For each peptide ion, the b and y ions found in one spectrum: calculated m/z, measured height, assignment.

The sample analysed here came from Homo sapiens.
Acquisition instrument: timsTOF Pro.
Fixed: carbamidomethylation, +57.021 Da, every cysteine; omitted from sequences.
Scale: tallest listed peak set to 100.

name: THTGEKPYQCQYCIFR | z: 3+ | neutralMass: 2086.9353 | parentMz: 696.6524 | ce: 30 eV
|Mass|rel. int. [%]|label|
|-----|-----|-----|
|1046.455|70|y(7)|
|925.422|89|y(14) 2+|
|914.437|49|b(8)|
|758.365|32|y(5)|
|595.302|85|y(4)|
|457.722|100|b(8) 2+|
|435.271|53|y(3)|
|239.114|94|b(2)|

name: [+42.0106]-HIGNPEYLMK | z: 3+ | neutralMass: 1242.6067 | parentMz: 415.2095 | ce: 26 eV
|Mass|rel. int. [%]|label|
|-----|-----|-----|
|780.396|26|y(6)|
|683.343|71|y(5)|
|554.301|23|y(4)|
|464.225|32|b(4)|
|390.702|100|y(6) 2+|
|278.153|29|y(2)|

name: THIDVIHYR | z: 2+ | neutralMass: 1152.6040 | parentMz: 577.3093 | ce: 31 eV
|Mass|rel. int. [%]|label|
|-----|-----|-----|
|979.500|63|b(8)|
|915.505|76|y(7)|
|816.436|44|b(7)|
|802.421|89|y(6)|
|687.394|64|y(5)|
|679.377|69|b(6)|
|588.325|48|y(4)|
|475.241|78|y(3)|
|467.225|64|b(4)|
|352.198|85|b(3)|
|338.182|100|y(2)|
|239.114|71|b(2)|
|175.119|7|y(1)|

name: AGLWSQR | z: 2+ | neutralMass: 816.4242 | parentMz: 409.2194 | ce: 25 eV
|Mass|rel. int. [%]|label|
|-----|-----|-----|
|746.394|29|y(6)|
|689.373|16|y(5)|
|576.289|100|y(4)|
|428.229|17|b(4)|
|390.210|45|y(3)|
|303.178|12|y(2)|

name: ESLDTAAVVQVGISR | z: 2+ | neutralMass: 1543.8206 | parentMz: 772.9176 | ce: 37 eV
|Mass|rel. int. [%]|label|
|-----|-----|-----|
|1113.579|31|b(11)|
|1100.642|56|y(11)|
|928.557|31|y(9)|
|886.452|44|b(9)|
|857.520|71|y(8)|
|787.383|30|b(8)|
|758.452|100|y(7)|
|688.315|29|b(7)|
|659.383|49|y(6)|
|617.278|63|b(6)|
|546.241|82|b(5)|
|531.325|19|y(5)|
|445.193|14|b(4)|
|432.257|19|y(4)|
|375.235|44|y(3)|
|330.166|56|b(3)|
|262.151|98|y(2)|

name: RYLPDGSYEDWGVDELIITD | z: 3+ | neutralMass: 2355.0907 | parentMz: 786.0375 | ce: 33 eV
|Mass|rel. int. [%]|label|
|-----|-----|-----|
|1196.522|32|b(10)|
|1160.583|49|y(10)|
|1081.495|44|b(9)|
|952.452|45|b(8)|
|789.389|70|b(7)|
|720.315|100|b(12) 2+|
|702.357|35|b(6)|
|461.261|42|y(4)|
|433.256|72|b(3)|

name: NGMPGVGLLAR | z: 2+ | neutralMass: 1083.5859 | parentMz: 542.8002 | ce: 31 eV
|Mass|rel. int. [%]|label|
|-----|-----|-----|
|970.550|14|y(10)|
|913.529|17|y(9)|
|782.488|100|y(8)|
|685.436|50|y(7)|
|628.414|35|y(6)|
|529.346|30|y(5)|
|359.240|29|y(3)|
|303.112|58|b(3)|

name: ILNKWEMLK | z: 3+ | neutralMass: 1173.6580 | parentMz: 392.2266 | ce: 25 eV
|Mass|rel. int. [%]|label|
|-----|-----|-----|
|915.476|48|b(7)|
|834.454|31|y(6)|
|784.435|53|b(6)|
|706.359|48|y(5)|
|531.294|69|y(8) 2+|
|520.280|71|y(4)|
|474.752|100|y(7) 2+|

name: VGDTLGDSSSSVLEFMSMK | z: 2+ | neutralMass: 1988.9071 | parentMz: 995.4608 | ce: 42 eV
|Mass|rel. int. [%]|label|
|-----|-----|-----|
|1504.666|43|y(14)|
|1447.644|25|y(13)|
|1347.627|46|b(14)|
|1332.617|16|y(12)|
|1245.585|28|y(11)|
|1218.585|34|b(13)|
|1158.553|35|y(10)|
|1105.501|25|b(12)|
|1071.521|38|y(9)|
|919.400|6|b(10)|
|885.421|33|y(7)|
|832.368|40|b(9)|
|772.337|58|y(6)|
|745.336|54|b(8)|
|658.304|23|b(7)|
|643.294|100|y(5)|
|543.277|24|b(6)|
|496.226|39|y(4)|
|486.256|42|b(5)|
|373.172|42|b(4)|
|365.185|41|y(3)|

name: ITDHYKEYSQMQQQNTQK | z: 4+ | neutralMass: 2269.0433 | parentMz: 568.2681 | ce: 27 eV
|Mass|rel. int. [%]|label|
|-----|-----|-----|
|1050.489|35|b(8)|
|998.447|18|b(16) 2+|
|887.426|64|b(7)|
|746.379|57|y(6)|
|698.814|55|b(11) 2+|
|633.293|90|b(10) 2+|
|630.288|75|b(5)|
|618.321|45|y(5)|
|525.748|75|b(8) 2+|
|490.262|65|y(4)|
|467.225|100|b(4)|

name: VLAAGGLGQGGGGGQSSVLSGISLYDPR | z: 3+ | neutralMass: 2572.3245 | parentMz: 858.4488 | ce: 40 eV
|Mass|rel. int. [%]|label|
|-----|-----|-----|
|1566.823|4|b(19)|
|1453.739|15|b(18)|
|1354.671|8|b(17)|
|1306.700|9|y(12)|
|1237.635|9|y(27) 2+|
|1219.668|17|y(11)|
|1180.607|11|b(15)|
|1120.600|56|y(10)|
|1110.056|13|y(24) 2+|
|1053.035|18|y(22) 2+|
|1052.548|14|b(14)|
|1007.516|88|y(9)|
|996.493|19|y(21) 2+|
|995.527|28|b(13)|
|938.505|18|b(12)|
|920.484|100|y(8)|
|903.953|15|y(19) 2+|
|881.484|8|b(11)|
|863.462|24|y(7)|
|846.931|17|y(17) 2+|
|824.462|18|b(10)|
|818.420|18|y(16) 2+|
|767.441|22|b(9)|
|761.399|18|y(14) 2+|
|750.378|46|y(6)|
|697.370|10|y(13) 2+|
|663.346|32|y(5)|
|639.382|14|b(8)|
|582.361|59|b(7)|
|560.803|20|y(10) 2+|
|550.262|65|y(4)|
|504.261|12|y(9) 2+|
|469.277|30|b(6)|
|460.745|21|y(8) 2+|
|412.255|29|b(5)|
|387.199|32|y(3)|
|355.234|16|b(4)|
|284.197|25|b(3)|
|272.172|37|y(2)|
|213.160|16|b(2)|

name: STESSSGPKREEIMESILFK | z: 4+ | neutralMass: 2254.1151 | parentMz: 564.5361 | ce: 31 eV
|Mass|rel. int. [%]|label|
|-----|-----|-----|
|1275.581|28|b(12)|
|980.549|8|y(8)|
|969.504|74|y(17) 2+|
|925.988|25|y(16) 2+|
|882.472|52|y(15) 2+|
|867.464|38|y(7)|
|838.956|84|y(14) 2+|
|810.445|85|y(13) 2+|
|736.424|66|y(6)|
|619.820|11|y(10) 2+|
|607.381|72|y(5)|
|555.299|26|y(9) 2+|
|520.349|67|y(4)|
|407.265|69|y(3)|
|294.181|100|y(2)|